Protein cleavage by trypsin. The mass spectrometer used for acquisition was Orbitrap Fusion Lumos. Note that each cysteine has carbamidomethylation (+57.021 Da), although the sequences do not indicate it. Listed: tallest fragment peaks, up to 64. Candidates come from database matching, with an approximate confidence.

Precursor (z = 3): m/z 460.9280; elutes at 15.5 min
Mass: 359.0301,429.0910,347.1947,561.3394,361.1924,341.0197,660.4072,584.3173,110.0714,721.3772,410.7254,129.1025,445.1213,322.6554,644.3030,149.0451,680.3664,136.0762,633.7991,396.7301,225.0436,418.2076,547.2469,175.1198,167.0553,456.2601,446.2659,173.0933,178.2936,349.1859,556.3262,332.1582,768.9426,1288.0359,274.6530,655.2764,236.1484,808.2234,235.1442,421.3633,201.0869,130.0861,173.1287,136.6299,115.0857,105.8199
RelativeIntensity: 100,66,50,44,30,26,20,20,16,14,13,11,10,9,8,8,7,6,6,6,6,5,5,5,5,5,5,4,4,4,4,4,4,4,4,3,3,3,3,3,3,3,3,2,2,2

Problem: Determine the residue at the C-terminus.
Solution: The residue is arginine (R).

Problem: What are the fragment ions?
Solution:
| m/z | ion |
|---|---|
| 175.1198 | y1 |
| 349.1859 | y3 |
| 561.3394 | y5 |
| 660.4072 | y6 |
| 456.2601 | b4 |
| 584.3173 | b6 |
| 721.3772 | b7 |
| 361.1924 | b7++ |
| 410.7254 | b8++ |
| 332.1582 | y3-NH3 |
| 556.3262 | a6 |
| 110.0714 | imm(H) |

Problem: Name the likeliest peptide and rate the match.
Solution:
  LARDGAHVVISSR (prob. 0.99)

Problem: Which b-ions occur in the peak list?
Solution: b4, b6, b7 and b8.

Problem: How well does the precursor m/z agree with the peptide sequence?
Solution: Using the theoretical m/z of 460.9284, one obtains an error of -0.8 ppm.

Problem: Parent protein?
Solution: Dehydrogenase/reductase SDR family member 2, mitochondrial (DHRS2, Q13268), residues 56 to 68.

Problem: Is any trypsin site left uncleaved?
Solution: 1, located after R3.